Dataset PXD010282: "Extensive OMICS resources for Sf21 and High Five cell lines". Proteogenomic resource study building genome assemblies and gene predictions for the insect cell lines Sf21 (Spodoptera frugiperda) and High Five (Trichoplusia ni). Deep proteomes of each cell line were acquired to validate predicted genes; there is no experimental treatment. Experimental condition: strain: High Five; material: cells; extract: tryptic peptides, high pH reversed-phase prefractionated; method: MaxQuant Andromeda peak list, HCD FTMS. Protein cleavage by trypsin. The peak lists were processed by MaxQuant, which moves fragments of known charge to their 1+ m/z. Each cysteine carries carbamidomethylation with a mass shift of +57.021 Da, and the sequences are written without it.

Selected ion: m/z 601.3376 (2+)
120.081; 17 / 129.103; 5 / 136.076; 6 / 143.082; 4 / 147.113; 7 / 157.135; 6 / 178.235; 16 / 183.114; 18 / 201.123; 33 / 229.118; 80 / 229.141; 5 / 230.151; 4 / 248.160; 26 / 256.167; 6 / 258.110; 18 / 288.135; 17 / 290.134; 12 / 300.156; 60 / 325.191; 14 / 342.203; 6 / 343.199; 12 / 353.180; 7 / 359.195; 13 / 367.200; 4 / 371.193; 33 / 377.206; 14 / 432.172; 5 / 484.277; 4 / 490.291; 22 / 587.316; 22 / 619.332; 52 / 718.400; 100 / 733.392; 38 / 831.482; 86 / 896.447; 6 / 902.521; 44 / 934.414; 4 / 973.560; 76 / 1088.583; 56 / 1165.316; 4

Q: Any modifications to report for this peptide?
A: Nope.

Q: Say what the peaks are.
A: {"147.11": "y1 +K", "248.16": "y2 +T", "377.21": "y3 +E", "490.29": "y4 +L", "619.33": "y5 +E", "718.40": "y6 +V", "831.48": "y7 +L", "902.52": "y8 +A", "973.56": "y9 +A", "1088.58": "y10 +D", "229.12": "b2 +LD", "300.16": "b3 +A", "371.19": "b4 +A", "484.28": "b5 +L", "129.10": "y1-18", "230.15": "y2-18", "359.20": "y3-18", "353.18": "b4-18", "201.12": "a2", "343.20": "a4", "143.08": "int. AA", "256.17": "int. AAL", "258.11": "int. DAA", "342.20": "int. LVE"}

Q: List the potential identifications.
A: LDAALVELETK, confident, 99%

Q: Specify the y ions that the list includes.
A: y1, y2, y3, y4, y5, y6, y7, y8, y9 and y10.